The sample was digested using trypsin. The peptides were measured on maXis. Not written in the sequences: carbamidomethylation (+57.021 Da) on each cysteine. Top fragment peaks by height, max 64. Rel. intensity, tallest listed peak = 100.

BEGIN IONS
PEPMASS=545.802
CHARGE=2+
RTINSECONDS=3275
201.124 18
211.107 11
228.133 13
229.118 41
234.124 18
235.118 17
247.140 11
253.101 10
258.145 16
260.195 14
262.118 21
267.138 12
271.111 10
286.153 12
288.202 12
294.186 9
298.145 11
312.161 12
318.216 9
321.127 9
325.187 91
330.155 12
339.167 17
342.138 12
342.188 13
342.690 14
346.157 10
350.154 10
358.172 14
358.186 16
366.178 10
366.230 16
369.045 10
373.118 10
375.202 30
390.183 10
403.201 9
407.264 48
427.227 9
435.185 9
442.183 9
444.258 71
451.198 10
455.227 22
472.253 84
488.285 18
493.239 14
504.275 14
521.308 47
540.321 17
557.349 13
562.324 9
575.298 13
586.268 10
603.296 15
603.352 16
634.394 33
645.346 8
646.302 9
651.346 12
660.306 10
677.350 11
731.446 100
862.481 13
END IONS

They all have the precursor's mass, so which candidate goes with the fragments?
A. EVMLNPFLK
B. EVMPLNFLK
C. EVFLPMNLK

Candidate B.

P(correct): 0.99
Assignments: 260.195 is y2+; 407.264 is y3+; 521.308 is y4+; 634.394 is y5+; 731.446 is y6+; 366.230 is y6++; 862.481 is y7+; 229.118 is b2+; 504.275 is y4-NH3+; 211.107 is b2-H2O+; 201.124 is a2+; 325.187 is int PLN; 375.202 is int LNF; 472.253 is int PLNF; 488.285 is int LNFL